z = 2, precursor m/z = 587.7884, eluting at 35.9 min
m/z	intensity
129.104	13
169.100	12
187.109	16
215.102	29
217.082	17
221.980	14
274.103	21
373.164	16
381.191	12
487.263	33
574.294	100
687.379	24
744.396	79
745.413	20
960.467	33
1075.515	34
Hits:
1) VDSEGISPNRT, probability 99%
Mods: none | Theoretical neutral mass: 1173.5626 Da | Mass error: -0.3 ppm | Intensity explained: 82% | Backbone bonds with an ion: 6 of 10 | Protein match: Peroxisomal multifunctional enzyme type 2 (Hsd17b4, P51660) | Position in protein: 302-312 | Protein's organism: Mus musculus | Neutral mass: 1173.562 Da | Specificity: one end was not made by the enzyme | Residues whose order the peaks leave open: S3-E4, P8-T11
Identified fragments: a2 187.109, b2 215.102, int(SE) 217.082, int(SEG) 274.103, y4 487.263, y5 574.294, y6 687.379, y7 744.396, y9 960.467, y10 1075.515

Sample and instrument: Sample source (organism): Mus musculus. The proteins were cleaved with trypsin. MS2 spectra: HCD, acquired on Orbitrap Exploris 480.